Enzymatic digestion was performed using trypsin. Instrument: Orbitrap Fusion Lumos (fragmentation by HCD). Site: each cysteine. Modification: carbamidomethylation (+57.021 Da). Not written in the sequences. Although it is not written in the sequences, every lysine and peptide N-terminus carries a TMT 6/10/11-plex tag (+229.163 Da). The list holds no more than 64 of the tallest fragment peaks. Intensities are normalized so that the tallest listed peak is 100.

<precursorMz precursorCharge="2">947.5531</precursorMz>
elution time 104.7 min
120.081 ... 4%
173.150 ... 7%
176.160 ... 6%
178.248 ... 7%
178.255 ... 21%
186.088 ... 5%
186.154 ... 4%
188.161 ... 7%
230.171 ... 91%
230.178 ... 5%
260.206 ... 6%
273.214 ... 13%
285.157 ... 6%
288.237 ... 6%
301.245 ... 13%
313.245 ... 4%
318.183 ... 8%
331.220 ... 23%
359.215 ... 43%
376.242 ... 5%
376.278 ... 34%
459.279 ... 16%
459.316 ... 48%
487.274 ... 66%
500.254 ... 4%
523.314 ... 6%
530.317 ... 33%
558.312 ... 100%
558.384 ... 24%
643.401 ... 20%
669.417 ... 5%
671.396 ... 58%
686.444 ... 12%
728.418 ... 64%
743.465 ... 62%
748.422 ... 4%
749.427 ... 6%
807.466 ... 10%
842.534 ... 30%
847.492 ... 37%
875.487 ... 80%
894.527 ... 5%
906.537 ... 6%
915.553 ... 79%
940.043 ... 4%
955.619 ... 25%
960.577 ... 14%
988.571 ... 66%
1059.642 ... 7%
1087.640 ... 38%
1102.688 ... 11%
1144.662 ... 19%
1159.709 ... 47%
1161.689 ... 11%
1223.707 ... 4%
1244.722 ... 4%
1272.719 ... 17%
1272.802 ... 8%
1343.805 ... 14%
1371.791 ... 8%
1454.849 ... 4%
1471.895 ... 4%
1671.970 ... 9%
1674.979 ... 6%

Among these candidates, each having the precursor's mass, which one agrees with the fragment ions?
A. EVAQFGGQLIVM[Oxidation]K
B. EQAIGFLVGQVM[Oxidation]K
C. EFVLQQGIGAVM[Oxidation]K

Answer B: EQAIGFLVGQVM[Oxidation]K. Count the b and y ions that match: 5 for A, 16 for B and 6 for C.

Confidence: near certain
Assigned peaks:
y1+	376.278
y2+	523.314
y5+	807.466
y6+	906.537
y9+	1223.707
b1+	359.215
b2+	487.274
b3+	558.312
b4+	671.396
b5+	728.418
b6+	875.487
b7+	988.571
b8+	1087.640
b9+	1144.662
b10+	1272.719
b11+	1371.791
y2-CH4SO+	459.316
y3-CH4SO+	558.384
y4-CH4SO+	686.444
y5-CH4SO+	743.465
y6-CH4SO+	842.534
y7-CH4SO+	955.619
y8-CH4SO+	1102.688
y9-CH4SO+	1159.709
y10-CH4SO+	1272.802
y12-CH4SO+	1471.895
a1+	331.220
a2+	459.279
a3+	530.317
a4+	643.401
a6+	847.492
a7+	960.577
a8+	1059.642
a10+	1244.722
a11+	1343.805
p-CH4SO++	915.553
int GQ	186.088
int VGQ	285.157
int IGF	318.183
Imm-F	120.081
tag ion	230.171